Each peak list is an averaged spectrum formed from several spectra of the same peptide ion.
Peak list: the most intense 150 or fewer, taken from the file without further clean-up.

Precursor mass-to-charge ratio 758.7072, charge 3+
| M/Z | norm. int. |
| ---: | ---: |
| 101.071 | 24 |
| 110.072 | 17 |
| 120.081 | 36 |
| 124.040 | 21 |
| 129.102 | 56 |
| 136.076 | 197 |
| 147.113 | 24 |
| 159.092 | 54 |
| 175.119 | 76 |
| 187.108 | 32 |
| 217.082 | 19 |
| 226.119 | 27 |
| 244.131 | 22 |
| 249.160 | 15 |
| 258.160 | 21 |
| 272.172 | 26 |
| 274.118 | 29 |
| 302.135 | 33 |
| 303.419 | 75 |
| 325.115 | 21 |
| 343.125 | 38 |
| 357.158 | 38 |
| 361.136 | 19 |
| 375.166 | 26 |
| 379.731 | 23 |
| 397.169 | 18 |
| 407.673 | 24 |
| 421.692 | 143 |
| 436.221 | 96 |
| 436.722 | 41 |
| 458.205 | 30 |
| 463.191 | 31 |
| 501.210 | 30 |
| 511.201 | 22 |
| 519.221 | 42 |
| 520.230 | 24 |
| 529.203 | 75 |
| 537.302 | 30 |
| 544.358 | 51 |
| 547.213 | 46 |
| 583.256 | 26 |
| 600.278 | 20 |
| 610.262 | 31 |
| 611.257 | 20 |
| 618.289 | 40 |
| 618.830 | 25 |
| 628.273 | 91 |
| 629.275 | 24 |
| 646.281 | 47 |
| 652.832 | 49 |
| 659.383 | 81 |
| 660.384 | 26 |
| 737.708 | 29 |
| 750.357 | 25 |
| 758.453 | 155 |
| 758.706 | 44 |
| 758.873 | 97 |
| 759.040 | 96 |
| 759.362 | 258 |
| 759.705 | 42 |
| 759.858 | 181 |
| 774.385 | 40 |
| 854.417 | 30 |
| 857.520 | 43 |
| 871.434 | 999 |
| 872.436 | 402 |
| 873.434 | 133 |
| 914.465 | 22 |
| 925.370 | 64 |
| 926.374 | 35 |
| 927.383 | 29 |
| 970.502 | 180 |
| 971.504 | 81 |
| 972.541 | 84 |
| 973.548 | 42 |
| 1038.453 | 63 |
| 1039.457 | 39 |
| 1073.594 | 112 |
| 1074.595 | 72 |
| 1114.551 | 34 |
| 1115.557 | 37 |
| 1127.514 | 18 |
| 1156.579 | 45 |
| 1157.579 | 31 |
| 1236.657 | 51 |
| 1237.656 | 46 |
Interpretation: GM[Oxidation]DKYADQLYTDVVDLQKR
How sure: 99%
Mods: oxidation on M2 | Intensity explained: 25% | Cleavages seen: 10 of 18 | Stretches of unproven order: G1-Y5, A6-Q8, L16-K18
Marked peaks: imm(Q) 101.071, imm(Y) 136.076, y1 175.119, y6(2+) 379.731, b8(2+) 463.191, y9(2+) 537.302, y4 544.358, a5 583.256, b5 611.257, b6-CH4SO 618.289, y10(2+) 618.830, y5 659.383, y5 M+1 660.384, precursor(3+) 758.706, precursor(3+) M+1 759.040, y7 857.520, b8 925.370, b8 M+1 926.374, b8 M+2 927.383, y8 972.541, y8 M+1 973.548, b9 1038.453, b9 M+1 1039.457, y9 1073.594, y9 M+1 1074.595, y10 1236.657, y10 M+1 1237.656

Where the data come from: The sample under study is from Escherichia coli. The technique used to fragment the peptides was HCD.